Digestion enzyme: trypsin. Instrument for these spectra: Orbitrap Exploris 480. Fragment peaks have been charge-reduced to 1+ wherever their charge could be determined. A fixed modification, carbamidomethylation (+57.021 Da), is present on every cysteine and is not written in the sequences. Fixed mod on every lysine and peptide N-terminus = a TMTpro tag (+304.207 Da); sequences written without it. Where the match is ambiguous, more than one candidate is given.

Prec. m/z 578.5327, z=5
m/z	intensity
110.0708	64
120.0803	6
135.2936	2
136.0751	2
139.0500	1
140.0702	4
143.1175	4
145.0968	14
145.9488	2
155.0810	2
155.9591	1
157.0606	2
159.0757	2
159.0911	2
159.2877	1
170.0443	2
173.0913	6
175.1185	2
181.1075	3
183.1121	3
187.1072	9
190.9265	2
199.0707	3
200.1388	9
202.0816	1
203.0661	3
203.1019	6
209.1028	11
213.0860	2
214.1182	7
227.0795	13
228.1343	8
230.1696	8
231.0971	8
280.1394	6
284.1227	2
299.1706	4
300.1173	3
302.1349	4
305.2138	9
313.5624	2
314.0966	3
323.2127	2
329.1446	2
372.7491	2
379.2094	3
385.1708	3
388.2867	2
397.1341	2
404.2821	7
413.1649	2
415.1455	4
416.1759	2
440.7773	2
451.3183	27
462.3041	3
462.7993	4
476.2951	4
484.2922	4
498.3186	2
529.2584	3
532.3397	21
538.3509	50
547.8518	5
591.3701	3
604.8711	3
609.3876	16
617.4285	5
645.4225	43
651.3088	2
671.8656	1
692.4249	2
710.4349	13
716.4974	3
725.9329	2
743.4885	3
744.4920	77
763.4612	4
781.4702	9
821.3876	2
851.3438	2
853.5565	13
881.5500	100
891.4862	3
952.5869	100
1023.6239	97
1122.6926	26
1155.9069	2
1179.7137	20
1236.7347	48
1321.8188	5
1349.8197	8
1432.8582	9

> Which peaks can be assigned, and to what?
- imm(H), 110.0708
- internal-AT-CO, 145.0968
- internal-AT-H2O, 155.0810
- internal-AS, 159.0757
- internal-AT, 173.0913
- internal-HA-CO, 181.1075
- internal-NL-CO, 200.1388
- internal-SD, 203.0661
- internal-TE-CO, 203.1019
- internal-HA, 209.1028
- internal-TE-H2O, 213.0860
- internal-VN, 214.1182
- internal-NL, 228.1343
- internal-TE, 231.0971
- internal-HAA, 280.1394
- internal-SDV-H2O, 284.1227
- internal-NLA, 299.1706
- internal-SDV, 302.1349
- intact tag, 305.2138
- internal-DVN, 329.1446
- internal-VHAA, 379.2094
- b1, 404.2821
- internal-SDVN, 416.1759
- y1, 451.3183
- b2, 532.3397
- y2, 538.3509
- y3, 609.3876
- a3, 617.4285
- b3, 645.4225
- y4-H2O, 692.4249
- y4, 710.4349
- a4, 716.4974
- b12^2, 725.9329
- b4, 744.4920
- y5-H2O, 763.4612
- y5, 781.4702
- a5, 853.5565
- b5, 881.5500
- b15^2, 891.4862
- b6, 952.5869
- b7, 1023.6239
- b8, 1122.6926
- b9, 1179.7137
- b10, 1236.7347
- a11, 1321.8188
- b11, 1349.8197
- b12-H2O, 1432.8582

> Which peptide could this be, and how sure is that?
VQIVHAAVGGITESDVNLATASK
Confidence in the match: 0.99

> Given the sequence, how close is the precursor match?
Theoretical m/z 578.5326; mass error +0.2 ppm.

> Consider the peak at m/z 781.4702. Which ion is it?
Ion y5 is the peak at m/z 781.4702: the last 5 residues (ATASK), charge 1+.